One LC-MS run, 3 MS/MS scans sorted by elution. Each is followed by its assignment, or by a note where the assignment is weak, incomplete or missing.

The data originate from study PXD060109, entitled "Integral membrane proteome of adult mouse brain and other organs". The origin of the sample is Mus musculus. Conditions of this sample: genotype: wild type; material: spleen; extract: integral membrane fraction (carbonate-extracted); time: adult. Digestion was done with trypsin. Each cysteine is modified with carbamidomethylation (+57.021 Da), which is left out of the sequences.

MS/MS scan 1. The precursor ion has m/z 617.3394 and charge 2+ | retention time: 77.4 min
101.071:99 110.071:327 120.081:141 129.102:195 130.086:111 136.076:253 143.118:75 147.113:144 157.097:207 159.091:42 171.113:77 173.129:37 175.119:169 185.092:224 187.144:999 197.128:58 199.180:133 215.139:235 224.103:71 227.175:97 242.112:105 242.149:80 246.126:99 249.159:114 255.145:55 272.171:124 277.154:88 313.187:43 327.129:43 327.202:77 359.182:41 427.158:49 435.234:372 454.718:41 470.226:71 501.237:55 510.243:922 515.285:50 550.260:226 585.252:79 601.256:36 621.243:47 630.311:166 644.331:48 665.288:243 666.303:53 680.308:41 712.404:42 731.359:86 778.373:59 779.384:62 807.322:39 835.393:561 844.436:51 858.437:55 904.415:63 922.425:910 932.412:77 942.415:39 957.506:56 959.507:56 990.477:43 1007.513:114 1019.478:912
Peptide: ILYLTPEQEK
Estimated confidence: 0.85
Modified residues: none
Calculated monoisotopic mass: 1232.6653 Da
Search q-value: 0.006
Neutral mass: 1232.664 Da
Stretches of unproven order: P6-E9
Marked peaks:
* 136.076 = Imm-Y
* 129.102 = y1-H2O
* 630.311 = y5
* 147.113 = y1
* 199.180 = a2
* 1007.513 = y8
* 130.086 = y1-NH3
* 101.071 = Imm-Q
* 227.175 = b2
* 731.359 = y6
* 844.436 = y7
* 990.477 = y8-NH3
Further peaks fit a co-eluting peptide: TLPSGLDDYPR, 2+, precursor 617.31. Ions: y1 175.119, b2 215.139, y2 272.171, y3 435.234, y4 550.260, y5 665.288, y6 778.373, y7 835.393, y8 922.425, y9 1019.478

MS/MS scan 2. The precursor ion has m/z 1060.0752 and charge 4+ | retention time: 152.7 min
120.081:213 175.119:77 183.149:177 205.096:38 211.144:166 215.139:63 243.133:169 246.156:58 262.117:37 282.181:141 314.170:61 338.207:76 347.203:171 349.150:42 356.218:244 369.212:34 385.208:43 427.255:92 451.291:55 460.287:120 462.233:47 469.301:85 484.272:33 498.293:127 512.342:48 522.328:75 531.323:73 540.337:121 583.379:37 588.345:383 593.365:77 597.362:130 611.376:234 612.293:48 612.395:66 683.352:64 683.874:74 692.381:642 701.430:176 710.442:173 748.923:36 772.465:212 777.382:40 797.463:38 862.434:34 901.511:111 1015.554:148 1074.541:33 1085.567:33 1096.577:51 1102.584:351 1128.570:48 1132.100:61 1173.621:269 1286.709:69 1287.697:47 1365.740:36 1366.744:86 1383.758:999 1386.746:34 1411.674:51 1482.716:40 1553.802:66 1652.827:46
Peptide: unassigned
Neutral mass: 4236.272 Da

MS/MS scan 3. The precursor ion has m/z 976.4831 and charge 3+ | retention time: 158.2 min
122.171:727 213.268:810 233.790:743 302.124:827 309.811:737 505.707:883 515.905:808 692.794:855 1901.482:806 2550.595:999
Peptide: QDDPFGIDLGQQSQRSTPRPSLPMEK
Estimated confidence: 0.40
Neutral mass: 2926.427 Da
Marked peaks: -